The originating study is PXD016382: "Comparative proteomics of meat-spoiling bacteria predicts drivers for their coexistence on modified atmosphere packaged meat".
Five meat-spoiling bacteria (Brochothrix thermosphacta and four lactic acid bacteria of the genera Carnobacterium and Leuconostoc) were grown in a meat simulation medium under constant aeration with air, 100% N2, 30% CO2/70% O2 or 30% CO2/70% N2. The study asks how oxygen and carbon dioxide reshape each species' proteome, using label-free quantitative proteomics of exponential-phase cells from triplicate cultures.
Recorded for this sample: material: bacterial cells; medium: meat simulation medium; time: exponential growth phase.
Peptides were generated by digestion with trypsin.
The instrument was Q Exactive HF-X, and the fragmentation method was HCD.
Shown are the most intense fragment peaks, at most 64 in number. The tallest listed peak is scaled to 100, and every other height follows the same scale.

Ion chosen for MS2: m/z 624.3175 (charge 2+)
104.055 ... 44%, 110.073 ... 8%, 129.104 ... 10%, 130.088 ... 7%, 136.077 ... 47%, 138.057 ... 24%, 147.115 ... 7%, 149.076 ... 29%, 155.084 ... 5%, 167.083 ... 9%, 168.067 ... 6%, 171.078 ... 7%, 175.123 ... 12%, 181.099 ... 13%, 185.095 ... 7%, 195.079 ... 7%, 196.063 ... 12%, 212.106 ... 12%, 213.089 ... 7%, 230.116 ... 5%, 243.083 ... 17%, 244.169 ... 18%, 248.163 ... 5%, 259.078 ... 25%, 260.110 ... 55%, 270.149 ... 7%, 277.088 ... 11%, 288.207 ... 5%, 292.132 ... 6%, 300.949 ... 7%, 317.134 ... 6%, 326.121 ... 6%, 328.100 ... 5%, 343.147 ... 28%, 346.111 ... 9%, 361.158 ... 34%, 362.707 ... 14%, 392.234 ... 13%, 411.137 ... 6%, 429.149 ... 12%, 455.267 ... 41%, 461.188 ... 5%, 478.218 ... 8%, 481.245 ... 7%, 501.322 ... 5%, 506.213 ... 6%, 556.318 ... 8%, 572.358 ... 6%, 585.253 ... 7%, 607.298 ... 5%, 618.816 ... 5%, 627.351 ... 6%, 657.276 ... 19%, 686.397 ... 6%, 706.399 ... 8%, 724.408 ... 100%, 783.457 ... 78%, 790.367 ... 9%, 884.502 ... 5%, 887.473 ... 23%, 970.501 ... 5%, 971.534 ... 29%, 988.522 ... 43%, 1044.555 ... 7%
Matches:
1. MQTYPATPNPK (prob. 0.99)
Precursor mass error: +15.1 ppm
Bonds covered: 8 of 10
Order not shown by the fragments: M1-Q2, P8-N9
Peak labels: y7 724.408 | b2 260.110 | imm. Y 136.077 | imm. M 104.055 | y9 988.522 | y4 455.267 | b3 361.158 | b3-18 343.147 | y8 887.473 | y2 244.169 | b2-17 243.083 | y7^2+ 362.707 | PN internal 212.106 | y1-18 129.104 | y7-18 706.399 | y5 556.318 | y1-17 130.088 | PATPN internal 481.245 | y1 147.115 | y5-17^2+ 270.149 | y6 627.351 | b4-18 506.213 | QT internal 230.116